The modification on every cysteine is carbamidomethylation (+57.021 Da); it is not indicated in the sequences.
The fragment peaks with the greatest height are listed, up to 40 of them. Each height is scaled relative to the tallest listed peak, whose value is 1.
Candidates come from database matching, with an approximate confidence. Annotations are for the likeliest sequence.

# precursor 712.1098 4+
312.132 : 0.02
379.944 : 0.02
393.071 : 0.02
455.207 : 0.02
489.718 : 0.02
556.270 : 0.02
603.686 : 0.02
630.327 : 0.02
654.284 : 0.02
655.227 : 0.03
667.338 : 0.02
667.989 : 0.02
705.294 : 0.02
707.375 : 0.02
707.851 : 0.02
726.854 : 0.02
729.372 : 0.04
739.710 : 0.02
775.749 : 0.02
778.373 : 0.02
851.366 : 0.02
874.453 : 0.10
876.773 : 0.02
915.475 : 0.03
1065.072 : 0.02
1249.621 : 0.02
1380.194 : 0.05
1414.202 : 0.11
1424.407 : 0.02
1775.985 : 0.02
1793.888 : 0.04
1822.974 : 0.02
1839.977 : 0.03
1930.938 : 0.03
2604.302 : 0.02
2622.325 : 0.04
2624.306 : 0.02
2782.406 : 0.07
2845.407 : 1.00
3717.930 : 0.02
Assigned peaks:
| m/z | ion |
|---|---|
| 729.372 | y6 |
| 915.475 | y8 +SV |
| 1839.977 | y16 |
| 874.453 | y23 3+ |
| 312.132 | b3 +SHS |
| 654.284 | b6 +ENV |
| 726.854 | b13 2+ |
| 1793.888 | b16 +EVL |
| 1930.938 | b17 +H |
| 1775.985 | y16-CH4SO |
| 1822.974 | y16-NH3 |
| 2604.302 | y23-NH3 |
| 851.366 | b8-H2O |
| 707.851 | parent-NH3 4+ |
| 2845.407 | parent |
Rank 1: SHSENVSQHPLHVEVLHSVVM[Oxidation]AHQK (0.90)
Formula: C122H193N39O38S; Monoisotopic mass: 2844.4089 Da; Mass error: +0.4 ppm; Cleavages seen: 8 of 24; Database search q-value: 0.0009; Source protein: E3 ubiquitin-protein ligase UBR1 (Ubr1, O70481); Position in protein: 288-312; Species: Mus musculus; Observed mass: 2844.410 Da

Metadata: The specimen is from Mus musculus. Recorded for this sample: treatment: proximity-dependent biotinylation of Lima1 interactors; extract: anti-biotin antibody enrichment of biotinylated peptides. The peptides come from proteins digested with trypsin. The instrument used was timsTOF Pro. Multiply charged fragments may be listed at their singly charged m/z, since the data were charge-deconvoluted.